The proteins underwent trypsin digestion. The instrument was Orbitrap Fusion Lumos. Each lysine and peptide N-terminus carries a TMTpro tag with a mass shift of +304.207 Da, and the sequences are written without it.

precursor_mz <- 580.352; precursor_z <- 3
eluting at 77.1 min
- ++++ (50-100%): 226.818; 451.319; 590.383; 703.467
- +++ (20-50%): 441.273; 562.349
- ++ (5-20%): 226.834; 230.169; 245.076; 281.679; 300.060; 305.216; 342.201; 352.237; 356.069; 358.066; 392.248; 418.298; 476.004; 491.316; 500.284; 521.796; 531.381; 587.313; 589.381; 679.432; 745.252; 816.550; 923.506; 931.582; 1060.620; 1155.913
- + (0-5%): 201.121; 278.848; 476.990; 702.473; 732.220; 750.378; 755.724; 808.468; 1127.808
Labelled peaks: 451.319 (y(1) +K) | 679.432 (y(3) +VE) | 808.468 (y(4) +E) | 923.506 (y(5) +D) | 392.248 (b(1) +S) | 491.316 (b(2) +V) | 590.383 (b(3) +V) | 703.467 (b(4) +L) | 816.550 (b(5) +L) | 931.582 (b(6) +D) | 1060.620 (b(7) +E) | 562.349 (y(2)-H2O) | 281.679 (y(2)-H2O 2+) | 245.076 (DE internal) | 342.201 (LLD internal) | 441.273 (VLLD internal) | 305.216 (intact tag)
Possible peptides:
  SVVLLDEVEK, probability 99%
Elemental formula: C66[13C]14H137N13[15N]4O24 | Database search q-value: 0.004 | Protein match: Chaperone protein ClpB (clpB, Q6MIV0) | Measured neutral mass: 1738.034 Da | Termini: one end was not made by the enzyme | Stretches of unproven order: V8-E9